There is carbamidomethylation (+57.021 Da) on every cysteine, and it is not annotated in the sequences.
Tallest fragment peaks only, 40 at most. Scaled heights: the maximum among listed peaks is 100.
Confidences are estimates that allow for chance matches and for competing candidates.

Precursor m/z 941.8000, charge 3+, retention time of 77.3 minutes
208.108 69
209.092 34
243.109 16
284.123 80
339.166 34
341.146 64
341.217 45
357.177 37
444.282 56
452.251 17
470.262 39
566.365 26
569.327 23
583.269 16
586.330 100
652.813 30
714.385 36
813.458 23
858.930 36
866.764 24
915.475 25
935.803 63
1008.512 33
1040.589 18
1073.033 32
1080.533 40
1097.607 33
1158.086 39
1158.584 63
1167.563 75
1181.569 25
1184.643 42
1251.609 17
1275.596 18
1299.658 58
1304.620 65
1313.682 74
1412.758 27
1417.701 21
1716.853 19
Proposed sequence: QPPGKGLEWIGEINHSGSTNYNPSLK
ID confidence: toss-up
Alternative assignments: n/a
Neutral mass: 2822.378 Da
What each peak is:
  444.282 y4
  1080.533 y10
  1167.563 y11
  1304.620 y12
  652.813 y12²⁺
  1299.658 y24²⁺
  866.764 y24³⁺
  208.108 b2-H2O
  209.092 b2-NH3
  1181.569 b22-H2O²⁺
  935.803 precursor-H2O³⁺
  339.166 internal-EIN-H2O
  357.177 internal-EIN

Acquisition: Source organism: Homo sapiens. Proteins were cut into peptides with trypsin. The experiment used HCD for fragmentation.